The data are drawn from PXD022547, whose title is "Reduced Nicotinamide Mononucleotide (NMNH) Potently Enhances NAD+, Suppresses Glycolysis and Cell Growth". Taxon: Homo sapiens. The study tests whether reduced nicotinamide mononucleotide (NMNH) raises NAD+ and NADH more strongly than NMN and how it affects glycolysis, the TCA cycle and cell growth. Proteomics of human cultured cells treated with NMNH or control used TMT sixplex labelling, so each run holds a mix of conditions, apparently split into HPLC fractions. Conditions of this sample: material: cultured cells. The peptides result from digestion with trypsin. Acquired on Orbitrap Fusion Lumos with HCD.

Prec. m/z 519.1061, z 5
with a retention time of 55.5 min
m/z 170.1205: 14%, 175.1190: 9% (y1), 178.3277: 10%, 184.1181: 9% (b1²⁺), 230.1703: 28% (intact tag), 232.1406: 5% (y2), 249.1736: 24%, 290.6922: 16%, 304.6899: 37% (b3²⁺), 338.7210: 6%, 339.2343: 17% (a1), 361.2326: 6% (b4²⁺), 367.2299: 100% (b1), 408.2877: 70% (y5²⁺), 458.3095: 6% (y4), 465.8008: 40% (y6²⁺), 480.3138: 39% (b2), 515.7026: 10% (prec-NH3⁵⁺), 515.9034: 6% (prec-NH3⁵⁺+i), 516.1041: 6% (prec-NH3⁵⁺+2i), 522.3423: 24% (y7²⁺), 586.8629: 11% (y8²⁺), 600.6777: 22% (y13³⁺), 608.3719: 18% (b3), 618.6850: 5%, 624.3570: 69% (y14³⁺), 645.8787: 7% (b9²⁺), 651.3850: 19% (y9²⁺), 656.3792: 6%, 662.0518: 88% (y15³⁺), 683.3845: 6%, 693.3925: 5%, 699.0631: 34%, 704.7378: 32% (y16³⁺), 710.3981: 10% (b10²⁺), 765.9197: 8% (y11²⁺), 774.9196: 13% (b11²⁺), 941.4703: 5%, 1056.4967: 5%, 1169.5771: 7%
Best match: [TMT6plex]-HLQLAIRNDEELN[Deamidated]K[TMT6plex]LLGR (prob. 98%)
Elemental formula: C108[13C]8H197N31[15N]2O33
Explained intensity: 83%
Bond coverage: 14 of 17
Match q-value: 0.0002
Order taken from the database: I6-R7, N8-D9